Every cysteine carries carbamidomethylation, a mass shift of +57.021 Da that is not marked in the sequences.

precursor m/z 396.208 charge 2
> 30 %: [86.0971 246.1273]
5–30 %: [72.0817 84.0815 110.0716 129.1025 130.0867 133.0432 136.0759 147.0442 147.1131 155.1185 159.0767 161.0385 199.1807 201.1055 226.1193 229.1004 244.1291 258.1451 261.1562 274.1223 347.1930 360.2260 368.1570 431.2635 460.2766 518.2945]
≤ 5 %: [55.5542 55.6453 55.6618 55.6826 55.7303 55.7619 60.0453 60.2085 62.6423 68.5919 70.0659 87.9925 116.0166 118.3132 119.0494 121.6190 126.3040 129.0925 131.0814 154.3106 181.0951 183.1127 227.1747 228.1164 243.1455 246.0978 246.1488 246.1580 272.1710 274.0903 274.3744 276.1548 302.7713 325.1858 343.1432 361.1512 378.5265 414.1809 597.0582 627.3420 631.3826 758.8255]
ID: CISAVNK (confidence 0.99)
Modifications: only the fixed ones | Formula: C32H58N10O11S | Monoisotopic mass: 790.4007 Da | Explained intensity: 63% | Cleavages seen: 6 of 6 | Neutral mass: 790.401 Da | Order taken from the database: none
Peak annotations: y1 147.1131, y2 261.1562, y3 360.2260, y4 431.2635, y5 518.2945, y6 631.3826, b2 274.1223, b3 361.1512, y1-H2O 129.1025, y1-NH3 130.0867, y2-H2O 243.1455, y2-NH3 244.1291, b3-H2O 343.1432, b4-H2O 414.1809, a1 133.0432, a2 246.1273, int(SA-CO) 131.0814, int(SA) 159.0767, int(SAV) 258.1451, imm S 60.0453, imm V 72.0817, imm K-NH3 84.0815, imm L/I 86.0971

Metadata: The sample was taken from Drosophila melanogaster. Conditions of this sample: material: flight muscle. Proteins were proteolysed with trypsin. MS instrument: Q Exactive HF | fragmentation: HCD.